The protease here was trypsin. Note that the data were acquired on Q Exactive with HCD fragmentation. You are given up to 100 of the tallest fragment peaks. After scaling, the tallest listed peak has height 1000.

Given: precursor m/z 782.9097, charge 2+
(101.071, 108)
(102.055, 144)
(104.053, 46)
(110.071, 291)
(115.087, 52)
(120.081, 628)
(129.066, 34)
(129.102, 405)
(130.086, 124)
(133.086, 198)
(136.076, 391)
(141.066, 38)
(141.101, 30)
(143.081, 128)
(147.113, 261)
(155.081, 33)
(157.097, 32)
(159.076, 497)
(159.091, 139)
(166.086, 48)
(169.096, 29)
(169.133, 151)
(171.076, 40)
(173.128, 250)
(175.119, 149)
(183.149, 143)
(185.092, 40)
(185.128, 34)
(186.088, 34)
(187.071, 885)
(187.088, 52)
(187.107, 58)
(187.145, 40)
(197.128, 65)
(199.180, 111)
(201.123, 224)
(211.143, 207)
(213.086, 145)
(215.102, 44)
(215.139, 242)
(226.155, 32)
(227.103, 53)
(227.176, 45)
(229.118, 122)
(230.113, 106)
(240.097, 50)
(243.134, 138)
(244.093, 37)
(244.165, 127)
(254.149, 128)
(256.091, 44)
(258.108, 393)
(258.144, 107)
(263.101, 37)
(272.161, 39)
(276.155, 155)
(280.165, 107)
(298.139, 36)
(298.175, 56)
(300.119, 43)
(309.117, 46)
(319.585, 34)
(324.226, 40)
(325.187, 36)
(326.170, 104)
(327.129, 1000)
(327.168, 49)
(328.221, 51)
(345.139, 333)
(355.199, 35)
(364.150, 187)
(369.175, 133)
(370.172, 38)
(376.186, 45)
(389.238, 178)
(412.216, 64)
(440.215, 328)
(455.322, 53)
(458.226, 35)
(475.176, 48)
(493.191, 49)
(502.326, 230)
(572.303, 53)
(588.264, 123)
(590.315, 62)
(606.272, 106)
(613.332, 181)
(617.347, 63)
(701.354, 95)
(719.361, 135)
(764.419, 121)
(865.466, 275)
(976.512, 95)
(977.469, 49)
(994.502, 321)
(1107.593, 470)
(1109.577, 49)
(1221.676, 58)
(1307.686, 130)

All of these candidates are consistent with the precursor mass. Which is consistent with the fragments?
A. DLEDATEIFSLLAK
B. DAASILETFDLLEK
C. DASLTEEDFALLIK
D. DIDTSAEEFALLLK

B = DAASILETFDLLEK.

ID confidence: 99%
Peaks accounted for:
* 102.055 = immonium E
* 115.087 = int. AA-CO
* 120.081 = immonium F
* 129.102 = y1-H2O
* 130.086 = y1-NH3
* 143.081 = int. AA
* 147.113 = y1
* 159.076 = a2
* 173.128 = int. SI-CO
* 187.071 = b2
* 199.180 = int. IL-CO
* 201.123 = int. SI
* 215.139 = int. LE-CO
* 227.176 = int. IL
* 229.118 = int. DL
* 230.113 = a3
* 240.097 = b3-H2O
* 243.134 = int. LE
* 254.149 = int. ASI-H2O
* 258.108 = b3
* 258.144 = y2-H2O
* 263.101 = int. FD
* 272.161 = int. ASI
* 276.155 = y2
* 327.129 = b4-H2O
* 345.139 = b4
* 364.150 = int. TFD
* 376.186 = int. FDL
* 389.238 = y3
* 440.215 = b5-H2O
* 458.226 = b5
* 493.191 = int. ETFD
* 502.326 = y4
* 617.347 = y5
* 764.419 = y6
* 865.466 = y7
* 994.502 = y8
* 1107.593 = y9